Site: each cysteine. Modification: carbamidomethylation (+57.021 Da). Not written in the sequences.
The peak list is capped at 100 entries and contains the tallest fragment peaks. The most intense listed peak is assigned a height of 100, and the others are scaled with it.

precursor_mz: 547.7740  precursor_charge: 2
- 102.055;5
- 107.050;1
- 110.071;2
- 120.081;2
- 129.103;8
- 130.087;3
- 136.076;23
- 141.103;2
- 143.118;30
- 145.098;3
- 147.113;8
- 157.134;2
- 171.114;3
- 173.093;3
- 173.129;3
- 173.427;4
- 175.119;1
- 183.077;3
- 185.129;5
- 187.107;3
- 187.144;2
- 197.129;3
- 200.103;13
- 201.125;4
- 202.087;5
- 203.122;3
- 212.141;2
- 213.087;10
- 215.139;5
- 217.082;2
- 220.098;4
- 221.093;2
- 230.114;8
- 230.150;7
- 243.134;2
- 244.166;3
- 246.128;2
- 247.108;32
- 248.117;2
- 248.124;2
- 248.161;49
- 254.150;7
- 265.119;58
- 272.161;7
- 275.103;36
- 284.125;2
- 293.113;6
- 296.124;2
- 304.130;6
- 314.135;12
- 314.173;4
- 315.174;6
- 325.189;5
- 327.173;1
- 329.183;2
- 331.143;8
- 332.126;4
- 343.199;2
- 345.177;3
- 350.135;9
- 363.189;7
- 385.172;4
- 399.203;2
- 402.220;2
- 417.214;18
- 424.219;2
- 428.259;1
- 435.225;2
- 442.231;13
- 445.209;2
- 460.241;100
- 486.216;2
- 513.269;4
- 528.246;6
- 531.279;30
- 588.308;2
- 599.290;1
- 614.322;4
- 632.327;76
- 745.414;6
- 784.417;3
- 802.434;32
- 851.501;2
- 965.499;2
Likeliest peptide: EYGITAPDTK (prob. 0.99)
Elemental formula: C48H75N11O18
Precursor mass error: +3.9 ppm
Explained intensity: 77%
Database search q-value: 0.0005
Annotation:
- a1, 102.06
- y1-H2O, 129.10
- y1-NH3, 130.09
- Imm-Y, 136.08
- int. GI-CO, 143.12
- int. TA-CO, 145.10
- y1, 147.11
- int. GI, 171.11
- int. TA, 173.09
- int. IT-CO, 187.14
- int. IT-H2O, 197.13
- int. PD, 213.09
- int. IT, 215.14
- int. DT, 217.08
- int. YG, 221.09
- y2-H2O, 230.15
- y2, 248.16
- int. GIT-H2O, 254.15
- a2, 265.12
- int. GIT, 272.16
- b2-H2O, 275.10
- int. APD, 284.13
- b2, 293.11
- int. PDT-H2O, 296.12
- int. PDT, 314.14
- b3-H2O, 332.13
- int. GITA, 343.20
- y3-H2O, 345.18
- b3, 350.14
- y3, 363.19
- int. TAPD, 385.17
- int. YGIT, 435.23
- y4-H2O, 442.23
- b4-H2O, 445.21
- y4, 460.24
- y5-H2O, 513.27
- y5, 531.28
- y6-H2O, 614.32
- y6, 632.33
- y7, 745.41
- y8-H2O, 784.42
- y8, 802.43
- y9, 965.50

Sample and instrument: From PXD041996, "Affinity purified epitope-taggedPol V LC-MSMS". Organism(s): Arabidopsis thaliana. Recorded for this sample: strain: T87 cell line; material: cultured cells; genotype: stably expressing 3xFLAG-10xHis-NRPE1 and GFP; extract: anti-FLAG affinity purified Pol V complex; medium: JPL3 medium. Peptides were produced with trypsin as the protease. Instrument = Q Exactive; fragmentation = HCD.